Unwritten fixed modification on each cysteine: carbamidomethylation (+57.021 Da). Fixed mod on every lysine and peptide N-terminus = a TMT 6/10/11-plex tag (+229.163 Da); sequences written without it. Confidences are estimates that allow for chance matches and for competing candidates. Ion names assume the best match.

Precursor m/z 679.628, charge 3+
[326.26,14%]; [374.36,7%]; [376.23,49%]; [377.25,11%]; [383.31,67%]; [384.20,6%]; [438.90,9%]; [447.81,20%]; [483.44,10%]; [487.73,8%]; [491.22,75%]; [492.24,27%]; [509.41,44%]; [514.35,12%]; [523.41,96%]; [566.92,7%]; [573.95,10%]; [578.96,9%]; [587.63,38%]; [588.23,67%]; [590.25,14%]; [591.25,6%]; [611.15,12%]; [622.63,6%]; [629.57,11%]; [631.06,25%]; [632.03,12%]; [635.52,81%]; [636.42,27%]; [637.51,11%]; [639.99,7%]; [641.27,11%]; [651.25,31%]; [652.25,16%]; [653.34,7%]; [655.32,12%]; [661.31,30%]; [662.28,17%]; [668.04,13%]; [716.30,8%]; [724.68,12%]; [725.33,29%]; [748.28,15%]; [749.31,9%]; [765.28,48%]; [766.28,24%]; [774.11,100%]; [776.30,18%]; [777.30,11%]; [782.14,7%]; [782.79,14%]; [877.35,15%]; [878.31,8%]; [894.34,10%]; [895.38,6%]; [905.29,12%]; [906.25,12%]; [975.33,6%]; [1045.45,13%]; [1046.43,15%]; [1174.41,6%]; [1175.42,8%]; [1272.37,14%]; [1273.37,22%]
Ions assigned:
ion	m/z
y11^2+ or b11^2+	774.11
b8-H3PO4^2+	523.41
y2 or b2	491.22
b9-H3PO4^2+	588.23
y4^2+	383.31
y1	376.23
y4	765.28
y3	651.25
b4	661.31
y8^2+	631.06
y4 M+1	766.28
y5^2+	447.81
b5	776.30
y3 M+1	652.25
y4-NH3 or a5	748.28
y5-NH3	877.35
b12-H3PO4^2+	782.79
y3^2+	326.26
b3	590.25
b9	1272.37
b8-H3PO4	1045.45
b6	905.29
y1 M+1	377.25
b5 M+1	777.30
y5	894.34
y6^2+	483.44
y5-NH3 M+1	878.31
b7-H3PO4^2+	487.73
y9-H3PO4^2+	639.99
y7^2+	566.92
b9-H3PO4	1174.41
y5 M+1	895.38
b3 M+1	591.25
Candidate: TCVADES(+79.97)AENCDK
Match confidence: very strong
Formula: C72[13C]8H132N19[15N]2O34PS2
Calculated mass: 2035.8634 Da
Share of listed intensity explained: 63%
Observed mass: 2035.862 Da

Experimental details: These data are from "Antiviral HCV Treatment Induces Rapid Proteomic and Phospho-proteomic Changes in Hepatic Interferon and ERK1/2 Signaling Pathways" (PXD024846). The sample is from Homo sapiens. Sample details: material: liver biopsy; clinical group: chronic hepatitis C virus infection; treatment: before and after direct-acting antiviral therapy mixed in TMT plex. These spectra were measured on Orbitrap Fusion. Fragment masses are of low resolution, good to about 0.5 m/z.